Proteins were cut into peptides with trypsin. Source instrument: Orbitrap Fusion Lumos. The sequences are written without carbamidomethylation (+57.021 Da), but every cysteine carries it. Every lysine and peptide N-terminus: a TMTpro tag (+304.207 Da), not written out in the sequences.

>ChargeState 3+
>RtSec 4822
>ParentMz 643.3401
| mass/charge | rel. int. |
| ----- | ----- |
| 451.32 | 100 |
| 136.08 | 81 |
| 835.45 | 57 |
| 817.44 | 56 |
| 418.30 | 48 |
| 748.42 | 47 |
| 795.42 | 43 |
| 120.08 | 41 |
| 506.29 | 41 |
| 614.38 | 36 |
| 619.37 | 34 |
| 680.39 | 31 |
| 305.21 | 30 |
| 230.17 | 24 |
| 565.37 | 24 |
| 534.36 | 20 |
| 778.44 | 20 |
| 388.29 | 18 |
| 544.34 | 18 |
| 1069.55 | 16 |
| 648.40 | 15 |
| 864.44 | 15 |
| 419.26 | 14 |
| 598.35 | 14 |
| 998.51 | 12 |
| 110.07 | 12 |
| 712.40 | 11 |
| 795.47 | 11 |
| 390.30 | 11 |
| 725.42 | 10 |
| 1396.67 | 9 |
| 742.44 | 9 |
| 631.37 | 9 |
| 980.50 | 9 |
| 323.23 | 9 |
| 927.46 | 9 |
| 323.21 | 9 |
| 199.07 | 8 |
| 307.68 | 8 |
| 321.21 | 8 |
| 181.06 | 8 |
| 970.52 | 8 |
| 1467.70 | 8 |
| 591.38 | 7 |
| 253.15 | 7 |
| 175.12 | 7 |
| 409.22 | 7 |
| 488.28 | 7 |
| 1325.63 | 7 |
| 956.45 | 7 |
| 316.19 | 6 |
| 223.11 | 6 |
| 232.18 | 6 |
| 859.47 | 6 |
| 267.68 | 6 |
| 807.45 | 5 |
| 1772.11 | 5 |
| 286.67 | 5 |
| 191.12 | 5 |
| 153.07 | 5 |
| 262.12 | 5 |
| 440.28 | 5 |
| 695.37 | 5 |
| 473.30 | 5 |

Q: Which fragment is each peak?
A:
- y1, 451.32
- Y immonium, 136.08
- b5, 835.45
- b5-H2O, 817.44
- b4, 748.42
- F immonium, 120.08
- b2, 506.29
- b3, 619.37
- cleaved tag, 305.21
- y2-CH4SO, 534.36
- b7, 1069.55
- y3-CH4SO, 648.40
- b1, 419.26
- y2, 598.35
- b6, 998.51
- y3, 712.40
- y4-CH4SO, 795.47
- b6-H2O, 980.50
- a6, 970.52
- a3, 591.38
- b2-H2O, 488.28
- y4, 859.47
- a5, 807.45
- int(FN), 262.12
- y3-NH3, 695.37

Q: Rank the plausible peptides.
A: NSLESYAFNM(+15.99)K
Posterior probability: 99%

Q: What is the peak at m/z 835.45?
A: Ion: b5. m/z: 835.45. Corresponds to the first 5 residues (NSLES), charge 1+.

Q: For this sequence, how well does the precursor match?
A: Using the theoretical m/z of 643.3408, one obtains an error of -1.1 ppm.

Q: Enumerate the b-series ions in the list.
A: b1, b2, b3, b4, b5, b6 and b7.

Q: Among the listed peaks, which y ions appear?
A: y1, y2, y3 and y4.